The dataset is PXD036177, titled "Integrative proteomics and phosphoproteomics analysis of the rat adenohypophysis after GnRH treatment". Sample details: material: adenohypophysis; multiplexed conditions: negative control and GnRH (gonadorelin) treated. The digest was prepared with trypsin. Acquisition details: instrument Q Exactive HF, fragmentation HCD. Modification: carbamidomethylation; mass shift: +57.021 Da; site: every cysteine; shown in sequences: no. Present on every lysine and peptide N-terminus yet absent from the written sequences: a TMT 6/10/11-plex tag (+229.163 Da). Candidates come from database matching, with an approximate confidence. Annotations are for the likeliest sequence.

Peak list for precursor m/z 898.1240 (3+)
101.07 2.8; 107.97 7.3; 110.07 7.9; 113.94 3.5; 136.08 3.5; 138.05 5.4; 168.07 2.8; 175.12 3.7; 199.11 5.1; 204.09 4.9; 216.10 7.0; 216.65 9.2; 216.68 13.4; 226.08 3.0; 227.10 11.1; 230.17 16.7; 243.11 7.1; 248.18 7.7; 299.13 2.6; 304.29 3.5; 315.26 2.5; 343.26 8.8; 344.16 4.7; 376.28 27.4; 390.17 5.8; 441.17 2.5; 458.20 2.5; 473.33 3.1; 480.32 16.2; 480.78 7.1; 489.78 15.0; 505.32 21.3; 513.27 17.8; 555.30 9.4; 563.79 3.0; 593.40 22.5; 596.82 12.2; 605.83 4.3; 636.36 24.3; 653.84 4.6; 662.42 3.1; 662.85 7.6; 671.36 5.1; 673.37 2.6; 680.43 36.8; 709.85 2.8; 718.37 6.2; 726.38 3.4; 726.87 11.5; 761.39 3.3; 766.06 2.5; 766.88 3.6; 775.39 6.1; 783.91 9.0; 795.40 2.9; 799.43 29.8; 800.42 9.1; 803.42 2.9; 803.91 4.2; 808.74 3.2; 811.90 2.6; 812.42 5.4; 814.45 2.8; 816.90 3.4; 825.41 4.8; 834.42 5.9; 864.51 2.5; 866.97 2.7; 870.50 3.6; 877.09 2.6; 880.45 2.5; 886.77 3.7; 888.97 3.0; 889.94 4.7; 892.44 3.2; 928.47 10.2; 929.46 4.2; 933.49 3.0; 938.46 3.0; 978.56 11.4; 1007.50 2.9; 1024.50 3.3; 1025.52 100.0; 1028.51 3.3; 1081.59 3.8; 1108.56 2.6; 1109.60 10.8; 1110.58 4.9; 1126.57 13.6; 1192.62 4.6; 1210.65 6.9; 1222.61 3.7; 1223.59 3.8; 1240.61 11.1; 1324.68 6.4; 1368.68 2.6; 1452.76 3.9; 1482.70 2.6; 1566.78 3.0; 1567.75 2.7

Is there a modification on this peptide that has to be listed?
No, none to report.

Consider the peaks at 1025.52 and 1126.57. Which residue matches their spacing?
The match is threonine (T): gap 101.05, residue mass 101.05.

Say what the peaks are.
376.28 (y1 +K) | 505.32 (y2 +E) | 636.36 (y3 +M) | 799.43 (y4 +Y) | 928.47 (y5 +E) | 1025.52 (y6 +P) | 513.27 (y6++) | 1126.57 (y7 +T) | 563.79 (y7++) | 1240.61 (y8 +N) | 1368.68 (y9 +Q) | 1482.70 (y10 +N) | 343.26 (b1 +L) | 480.32 (b2 +H) | 593.40 (b3 +I) | 680.43 (b4 +S) | 864.51 (b6 +PS) | 978.56 (b7 +N) | 489.78 (b7++) | 1109.60 (b8 +M) | 555.30 (b8++) | 1210.65 (b9 +T) | 605.83 (b9++) | 1324.68 (b10 +N) | 662.85 (b10++) | 1452.76 (b11 +Q) | 726.87 (b11++) | 1566.78 (b12 +N) | 783.91 (b12++) | 834.42 (b13++ +T) | 1007.50 (y6-H2O) | 1108.56 (y7-H2O) | 1222.61 (y8-H2O) | 1223.59 (y8-NH3) | 662.42 (b4-H2O) | 480.78 (b7-H2O++) | 1192.62 (b9-H2O) | 596.82 (b9-H2O++) | 653.84 (b10-H2O++) | 718.37 (b11-NH3++) | 775.39 (b12-NH3++) | 825.41 (b13-H2O++) | 938.46 (b15-H2O++) | 315.26 (a1) | 892.44 (precursor-NH3+++) | 199.11 (int(TP)) | 216.10 (int(TN)) | 227.10 (int(PE)) | 243.11 (int(NQ)) | 299.13 (int(PSN)) | 344.16 (int(TNQ)) | 390.17 (int(PEY)) | 458.20 (int(TNQN)) | 101.07 (immonium Q) | 110.07 (immonium H) | 136.08 (immonium Y) | 230.17 (cleaved tag)

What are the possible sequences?
LHISPSNMTNQNTPEYMEK
ID confidence: 99%

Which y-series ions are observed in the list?
y1, y2, y3, y4, y5, y6, y7, y8, y9 and y10.

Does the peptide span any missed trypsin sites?
Count: 0.

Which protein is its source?
histone deacetylase (Hdac2, B1WBY8), residues 402 to 420 (not unique: other genes encoding it, 1).

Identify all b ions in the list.
b1, b2, b3, b4, b6, b7, b8, b9, b10, b11, b12 and b13.